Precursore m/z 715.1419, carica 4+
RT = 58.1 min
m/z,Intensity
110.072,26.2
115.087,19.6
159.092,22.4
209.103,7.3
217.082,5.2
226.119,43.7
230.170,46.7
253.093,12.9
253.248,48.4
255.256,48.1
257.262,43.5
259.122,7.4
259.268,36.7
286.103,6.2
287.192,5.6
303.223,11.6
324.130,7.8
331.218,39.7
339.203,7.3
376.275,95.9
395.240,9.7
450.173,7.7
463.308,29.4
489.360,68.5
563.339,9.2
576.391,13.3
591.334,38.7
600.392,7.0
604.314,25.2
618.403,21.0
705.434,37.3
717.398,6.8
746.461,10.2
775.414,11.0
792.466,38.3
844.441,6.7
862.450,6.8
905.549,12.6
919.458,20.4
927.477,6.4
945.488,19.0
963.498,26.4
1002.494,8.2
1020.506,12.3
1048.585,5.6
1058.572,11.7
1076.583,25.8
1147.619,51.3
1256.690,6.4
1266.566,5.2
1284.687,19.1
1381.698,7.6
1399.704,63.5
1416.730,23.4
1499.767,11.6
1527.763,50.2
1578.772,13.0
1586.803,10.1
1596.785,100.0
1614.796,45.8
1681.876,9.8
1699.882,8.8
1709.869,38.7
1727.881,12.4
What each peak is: 376.275 [y1+] | 489.360 [y2+] | 618.403 [y3+] | 705.434 [y4+] | 792.466 [y5+] | 905.549 [y6+] | 331.218 [b1+] | 591.334 [b3+] | 775.414 [b5+] | 862.450 [b6+] | 963.498 [b7+] | 1076.583 [b8+] | 1147.619 [b9+] | 1284.687 [b10+] | 1399.704 [b11+] | 1527.763 [b12+] | 1614.796 [b13+] | 1727.881 [b14+] | 600.392 [y3-H2O+] | 844.441 [b6-H2O+] | 945.488 [b7-H2O+] | 1058.572 [b8-H2O+] | 1381.698 [b11-H2O+] | 1596.785 [b13-H2O+] | 1709.869 [b14-H2O+] | 303.223 [a1+] | 563.339 [a3+] | 1048.585 [a8+] | 1256.690 [a10+] | 1499.767 [a12+] | 1586.803 [a13+] | 1699.882 [a14+] | 209.103 [internal AH] | 217.082 [internal SE] | 226.119 [internal PQ] | 253.093 [internal HD] | 324.130 [internal AHD] | 339.203 [internal LPQ] | 110.072 [immonium H] | 230.170 [intact tag]
Top candidate: (+229.16)-TPYPSSTIAHDQSLPQLSSEIK(+229.16) [99%]
Mods: a TMT 6/10/11-plex tag on the N-terminus and a TMT 6/10/11-plex tag on K22
Elemental formula: C121[13C]8H207N29[15N]2O41
Calculated monoisotopic mass: 2856.5275 Da
Precursor mass error: +3.8 ppm
Bonds covered: 18 of 21
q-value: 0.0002
Protein's organism: Pisum sativum
Another precursor seems to contribute: (+229.16)-TTGDISDTWESM(+15.99)ISK(+229.16), 3+, precursor 715.70. Ions: 463.308 [y2+] | 576.391 [y3+] | 604.314 [b4+] | 717.398 [b5+] | 919.458 [b7+] | 1020.506 [b8+]

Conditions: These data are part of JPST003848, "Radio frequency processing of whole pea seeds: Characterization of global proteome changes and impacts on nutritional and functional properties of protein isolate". Organism: Lathyrus oleraceus subsp. oleraceus. Yellow pea seeds were treated with radio frequency processing and the protein isolate was analysed by TMT-labelled global proteomics. Runs are fractions of two TMT plexes; the mixed conditions are labelled within each run. The sample: material: seed protein isolate. The sample was digested using trypsin. The instrument used was Q Exactive.